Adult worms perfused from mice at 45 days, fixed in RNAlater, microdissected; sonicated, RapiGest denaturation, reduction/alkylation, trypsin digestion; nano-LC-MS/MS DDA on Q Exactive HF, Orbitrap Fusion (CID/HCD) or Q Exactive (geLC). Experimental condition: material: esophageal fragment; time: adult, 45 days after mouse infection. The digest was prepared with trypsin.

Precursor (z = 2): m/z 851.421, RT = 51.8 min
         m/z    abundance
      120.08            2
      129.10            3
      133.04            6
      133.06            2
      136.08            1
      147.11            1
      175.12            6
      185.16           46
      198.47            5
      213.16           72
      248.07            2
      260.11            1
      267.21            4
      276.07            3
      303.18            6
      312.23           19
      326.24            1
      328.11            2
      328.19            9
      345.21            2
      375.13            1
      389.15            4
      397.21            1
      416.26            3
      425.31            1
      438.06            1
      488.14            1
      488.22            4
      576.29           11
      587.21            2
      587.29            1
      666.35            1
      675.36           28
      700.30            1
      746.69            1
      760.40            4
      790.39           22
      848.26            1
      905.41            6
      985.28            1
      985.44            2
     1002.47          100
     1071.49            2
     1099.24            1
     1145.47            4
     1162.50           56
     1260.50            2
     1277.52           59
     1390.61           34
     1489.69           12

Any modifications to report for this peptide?
Yes. To be listed: carbamidomethylation on C6 and carbamidomethylation on C11.

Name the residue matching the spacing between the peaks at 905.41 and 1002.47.
The distance between the peaks is 97.06, which fits the residue mass of proline (P), 97.05.

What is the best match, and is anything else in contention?
VIVLDC[Carbamidomethyl]PDDVC[Carbamidomethyl]IQR
Match confidence: very strong, 99%

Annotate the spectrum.
133.04 is imm(C(cam)) | 175.12 is y1 | 185.16 is a2 | 213.16 is b2 | 248.07 is DC[Carbamidomethyl]-CO internal | 260.11 is VC[Carbamidomethyl] internal | 276.07 is DC[Carbamidomethyl] internal | 303.18 is y2 | 312.23 is b3 | 326.24 is IVL internal | 328.11 is PDD internal | 328.19 is VLD internal | 375.13 is DVC[Carbamidomethyl] internal | 389.15 is LDC[Carbamidomethyl] internal | 416.26 is y3 | 425.31 is b4 | 488.14 is DC[Carbamidomethyl]PD internal | 488.22 is VLDC[Carbamidomethyl] internal | 576.29 is y4 | 587.21 is PDDVC[Carbamidomethyl] internal | 675.36 is y5 | 700.30 is PDDVC[Carbamidomethyl]I internal | 790.39 is y6 | 905.41 is y7 | 985.44 is y8-NH3 | 1002.47 is y8 | 1145.47 is y9-NH3 | 1162.50 is y9 | 1260.50 is y10-NH3 | 1277.52 is y10 | 1390.61 is y11 | 1489.69 is y12